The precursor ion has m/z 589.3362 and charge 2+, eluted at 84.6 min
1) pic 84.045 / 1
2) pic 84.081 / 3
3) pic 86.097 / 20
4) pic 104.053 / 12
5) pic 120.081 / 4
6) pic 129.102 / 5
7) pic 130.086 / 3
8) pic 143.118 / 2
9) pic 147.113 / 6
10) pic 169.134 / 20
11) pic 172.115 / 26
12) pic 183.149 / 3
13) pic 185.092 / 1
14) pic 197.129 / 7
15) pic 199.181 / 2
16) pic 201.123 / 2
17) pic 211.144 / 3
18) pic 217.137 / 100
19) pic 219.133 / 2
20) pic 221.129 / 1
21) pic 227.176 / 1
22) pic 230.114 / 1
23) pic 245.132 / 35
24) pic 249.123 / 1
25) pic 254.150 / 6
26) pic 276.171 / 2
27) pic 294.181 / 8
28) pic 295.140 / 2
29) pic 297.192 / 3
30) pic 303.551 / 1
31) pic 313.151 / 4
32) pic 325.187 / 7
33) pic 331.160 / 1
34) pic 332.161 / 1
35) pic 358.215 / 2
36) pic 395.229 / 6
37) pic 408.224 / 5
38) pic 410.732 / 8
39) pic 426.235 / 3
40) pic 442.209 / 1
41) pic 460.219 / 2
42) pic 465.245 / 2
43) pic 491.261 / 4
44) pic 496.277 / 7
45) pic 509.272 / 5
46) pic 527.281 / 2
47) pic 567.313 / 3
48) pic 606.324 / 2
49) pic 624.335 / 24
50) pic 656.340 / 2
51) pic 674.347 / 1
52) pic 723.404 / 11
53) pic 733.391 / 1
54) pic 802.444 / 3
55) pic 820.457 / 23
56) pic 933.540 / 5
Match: MILPVGATTFK
Match probability: 99%
Next best: n/a
Modified residues: none; Chemical formula: C55H92N12O14S; Calculated monoisotopic mass: 1176.6577 Da; Share of listed intensity explained: 84%; Bond coverage: 9 of 10; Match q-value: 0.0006; Neutral mass: 1176.658 Da; Specificity: one end was not made by the enzyme
Assigned peaks:
- 217.14: a2
- 245.13: b2
- 624.34: y6
- 820.46: y8
- 169.13: internal-PV-28
- 86.10: imm L/I
- 104.05: imm M
- 723.40: y7
- 294.18: y2
- 410.73: y8^2+
- 496.28: y4
- 325.19: internal-PVGA
- 197.13: internal-PV
- 254.15: internal-PVG
- 395.23: y3
- 147.11: y1
- 129.10: y1-18
- 933.54: y9
- 120.08: imm F
- 426.24: internal-PVGAT
- 84.08: imm K-17
- 802.44: y8-18
- 567.31: y5
- 211.14: internal-LP
- 130.09: y1-17
- 183.15: internal-LP-28
- 199.18: internal-IL-28
- 527.28: internal-PVGATT
- 358.22: b3
- 606.32: y6-18
- 276.17: y2-18
- 331.16: internal-GATT
- 221.13: internal-TF-28
- 249.12: internal-TF
- 227.18: internal-IL
- 230.11: internal-GAT

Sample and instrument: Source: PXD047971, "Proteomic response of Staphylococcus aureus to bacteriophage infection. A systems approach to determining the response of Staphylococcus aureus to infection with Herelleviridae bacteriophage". The specimen is from Staphylococcus aureus. Experimental condition: strain: SA191REV (sequence type 239); material: cells; medium: LB. Digest: trypsin. Mass spectrometer: Q Exactive HF.